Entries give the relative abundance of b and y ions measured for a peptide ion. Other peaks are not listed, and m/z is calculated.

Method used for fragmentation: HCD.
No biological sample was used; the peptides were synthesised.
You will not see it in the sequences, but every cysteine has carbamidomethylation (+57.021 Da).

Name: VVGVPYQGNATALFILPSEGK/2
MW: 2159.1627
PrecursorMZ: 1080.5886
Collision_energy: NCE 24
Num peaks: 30
199.144 8 b_2
204.134 2 y_2
256.166 24 b_3
333.177 1 y_3
355.234 16 b_4
420.209 1 y_4
452.287 1 b_5
517.262 47 y_5
615.350 2 b_6
630.346 21 y_6
743.430 7 y_7
773.417 2 y_15++
890.498 8 y_8
903.475 100 y_17++
953.009 4 y_18++
981.520 5 y_19++
985.510 2 b_10
1003.582 5 y_9
1074.619 5 y_10
1157.595 1 b_12
1175.667 5 y_11
1246.704 3 y_12
1270.679 3 b_13
1360.747 2 y_13
1417.747 11 b_14
1530.832 4 b_15
1545.827 4 y_15
1643.916 4 b_16
1708.891 2 y_16
1805.943 30 y_17

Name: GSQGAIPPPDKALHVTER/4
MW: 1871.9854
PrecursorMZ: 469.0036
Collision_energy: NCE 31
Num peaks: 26
145.061 6 b_2
175.119 6 y_1
273.119 2 b_3
321.172 5 y_5++
330.141 2 b_4
377.714 1 y_6++
389.216 4 y_10+++
401.178 2 b_5
405.209 10 y_3
413.233 2 y_7++
421.567 37 y_11+++
453.917 67 y_12+++
457.246 1 b_14+++
477.280 11 y_8++
504.278 13 y_4
514.262 2 b_6
534.793 7 y_9++
583.320 63 y_10++
631.846 100 y_11++
641.337 14 y_5
680.373 46 y_12++
754.421 8 y_6
825.458 9 y_7
953.553 4 y_8
1068.580 3 y_9
1165.632 9 y_10

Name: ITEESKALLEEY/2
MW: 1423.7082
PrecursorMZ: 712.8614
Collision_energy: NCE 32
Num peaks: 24
182.081 100 y_1
215.139 54 b_2
311.124 13 y_2
344.182 5 b_3
380.198 2 b_7++
436.740 2 b_8++
440.166 5 y_3
473.224 11 b_4
493.282 2 b_9++
553.250 2 y_4
557.803 1 b_10++
560.256 6 b_5
622.324 5 b_11++
688.351 7 b_6
759.388 39 b_7
865.467 7 y_7
872.472 39 b_8
952.499 12 y_8
985.556 12 b_9
1081.541 8 y_9
1114.599 10 b_10
1210.584 18 y_10
1243.642 4 b_11
1311.631 12 y_11

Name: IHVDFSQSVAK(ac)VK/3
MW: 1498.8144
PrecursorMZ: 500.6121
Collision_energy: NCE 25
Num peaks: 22
147.113 6 y_1
244.166 2 y_4++
246.181 6 y_2
251.150 10 b_2
293.700 6 y_5++
337.216 4 y_6++
350.177 12 b_6++
350.219 4 b_3
401.245 3 y_7++
414.206 4 b_7++
416.287 15 y_3
457.722 12 b_8++
465.246 17 b_4
487.324 100 y_4
507.256 1 b_9++
586.392 37 y_5
612.314 33 b_5
673.424 79 y_6
699.346 22 b_6
801.483 7 y_7
827.405 15 b_7
914.437 13 b_8